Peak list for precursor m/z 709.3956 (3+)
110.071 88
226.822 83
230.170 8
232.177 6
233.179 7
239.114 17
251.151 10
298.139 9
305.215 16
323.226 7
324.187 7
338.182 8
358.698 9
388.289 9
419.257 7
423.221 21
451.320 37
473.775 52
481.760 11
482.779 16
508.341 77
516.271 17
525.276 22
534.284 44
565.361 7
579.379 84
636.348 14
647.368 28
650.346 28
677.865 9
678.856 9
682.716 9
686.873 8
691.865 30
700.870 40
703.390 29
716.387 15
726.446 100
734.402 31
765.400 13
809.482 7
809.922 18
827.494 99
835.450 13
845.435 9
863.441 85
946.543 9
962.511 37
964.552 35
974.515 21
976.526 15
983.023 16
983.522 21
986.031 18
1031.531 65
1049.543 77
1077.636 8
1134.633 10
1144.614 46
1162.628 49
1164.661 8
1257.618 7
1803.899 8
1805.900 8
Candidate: [+304.2071]-NDLSEVSLHTFAGK[+304.2071] 99%
Modifications: a TMTpro tag on the N-terminus and a TMTpro tag on K14
Calculated mass: 2125.1665 Da
Share of listed intensity explained: 79%
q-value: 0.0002
From protein: Thiol peroxidase (tpx, Q6MQY7)
Observed mass: 2125.165 Da
Peak annotations:
ion	m/z
Imm-H	110.071
internal-HT	239.114
internal-LH	251.151
intact tag	305.215
internal-SLH	338.182
b1	419.257
y1	451.320
y6-H2O++	473.775
y6++	482.779
y2	508.341
b2-H2O	516.271
b2	534.284
y3	579.379
b3	647.368
b9++	650.346
b10-H2O++	691.865
b10++	700.870
precursor-H2O+++	703.390
b4-H2O	716.387
y4	726.446
b4	734.402
b11-H2O++	765.400
y5-H2O	809.482
b12++	809.922
y5	827.494
a5	835.450
b5-H2O	845.435
b5	863.441
y6-H2O	946.543
b6	962.511
y6	964.552
b7-H2O	1031.531
b7	1049.543
y7	1077.636
a8	1134.633
b8-H2O	1144.614
b8	1162.628
y8	1164.661

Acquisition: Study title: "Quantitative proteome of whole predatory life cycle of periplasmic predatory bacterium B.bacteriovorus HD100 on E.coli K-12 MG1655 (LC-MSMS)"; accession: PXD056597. Species sampled: Bdellovibrio bacteriovorus HD100. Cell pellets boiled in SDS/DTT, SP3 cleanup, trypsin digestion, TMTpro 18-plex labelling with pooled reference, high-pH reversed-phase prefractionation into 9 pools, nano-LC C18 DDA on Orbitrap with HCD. Conditions of this sample: strain: HD100 and K-12 MG1655; material: cell pellet; genotype: wild type; medium: Ca/HEPES buffer. Enzyme used for proteolysis: trypsin. Measurements were performed with Orbitrap Fusion Lumos as the instrument.